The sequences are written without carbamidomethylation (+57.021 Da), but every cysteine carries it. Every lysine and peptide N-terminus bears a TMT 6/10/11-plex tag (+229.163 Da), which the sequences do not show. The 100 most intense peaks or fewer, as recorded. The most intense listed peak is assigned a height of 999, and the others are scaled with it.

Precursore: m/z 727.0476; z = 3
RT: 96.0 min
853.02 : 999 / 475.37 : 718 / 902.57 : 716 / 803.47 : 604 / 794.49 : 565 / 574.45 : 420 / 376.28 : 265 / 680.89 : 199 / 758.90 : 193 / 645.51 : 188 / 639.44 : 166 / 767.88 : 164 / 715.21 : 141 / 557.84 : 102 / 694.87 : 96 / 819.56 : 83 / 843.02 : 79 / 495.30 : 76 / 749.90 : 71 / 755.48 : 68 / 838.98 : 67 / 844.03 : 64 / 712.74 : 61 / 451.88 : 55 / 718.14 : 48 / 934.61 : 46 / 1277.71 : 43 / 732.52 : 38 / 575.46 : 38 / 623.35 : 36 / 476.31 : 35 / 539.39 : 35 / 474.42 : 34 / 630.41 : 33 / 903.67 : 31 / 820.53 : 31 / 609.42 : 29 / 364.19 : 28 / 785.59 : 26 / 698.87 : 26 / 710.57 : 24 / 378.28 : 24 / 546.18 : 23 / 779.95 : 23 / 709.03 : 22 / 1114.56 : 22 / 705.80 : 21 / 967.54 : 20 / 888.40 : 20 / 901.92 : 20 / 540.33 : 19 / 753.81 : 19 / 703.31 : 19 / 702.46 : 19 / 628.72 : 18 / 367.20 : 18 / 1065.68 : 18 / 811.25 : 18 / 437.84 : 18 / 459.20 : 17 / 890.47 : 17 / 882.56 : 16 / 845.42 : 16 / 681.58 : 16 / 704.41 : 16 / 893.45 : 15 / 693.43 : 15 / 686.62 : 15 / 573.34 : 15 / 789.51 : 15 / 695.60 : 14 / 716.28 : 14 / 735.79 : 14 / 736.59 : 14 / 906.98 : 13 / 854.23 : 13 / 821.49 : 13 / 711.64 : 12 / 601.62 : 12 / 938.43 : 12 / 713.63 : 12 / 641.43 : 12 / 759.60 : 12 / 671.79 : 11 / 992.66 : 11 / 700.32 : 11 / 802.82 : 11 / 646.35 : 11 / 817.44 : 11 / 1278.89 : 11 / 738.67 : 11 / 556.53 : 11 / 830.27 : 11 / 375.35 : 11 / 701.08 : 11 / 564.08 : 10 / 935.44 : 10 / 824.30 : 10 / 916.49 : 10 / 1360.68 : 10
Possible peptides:
- HQPYFPDMDSSAVVK (99%)
Elemental formula: C93[13C]8H153N21[15N]2O28S; Theoretical neutral mass: 2178.1185 Da; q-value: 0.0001; From protein: Sentrin-specific protease 5 (SENP5, Q96HI0); Residues whose order the peaks leave open: H1-Q2, P6-D7
Peak labels: 376.28 is y1+, 378.28 is b4++, 451.88 is b5++, 475.37 is y2+, 476.31 is y2+ M+1, 495.30 is b2+, 557.84 is b7++, 574.45 is y3+, 575.46 is y3+ M+1, 623.35 is b8++, 630.41 is y10-H2O++, 639.44 is y10++, 645.51 is y4+, 646.35 is y4+ M+1, 680.89 is b9++, 732.52 is y5+, 755.48 is b4+, 758.90 is b11-H2O++, 767.88 is b11++, 794.49 is y12++, 803.47 is b12++, 819.56 is y6+, 820.53 is y6+ M+1, 843.02 is y13++, 853.02 is b13++, 902.57 is b14++ or b5+, 934.61 is y7+, 935.44 is y7+ M+1, 1114.56 is b7+, 1277.71 is y10+, 1278.89 is y10+ M+1

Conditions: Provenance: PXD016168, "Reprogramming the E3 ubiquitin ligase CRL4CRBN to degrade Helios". The sample was sourced from Homo sapiens. Experimental condition: run type: fraction series; strain: Jurkat; material: cells; health: T-cell acute lymphoblastic leukemia cell line; time: 4 hours; tmt channels: vehicle (DMSO) x3, ALV1 1 µM, ALV2 1 µM; fraction: 10. Digestion protease: trypsin. Acquisition: CID on Orbitrap Fusion Lumos. Fragment masses are of low resolution, good to about 0.5 m/z.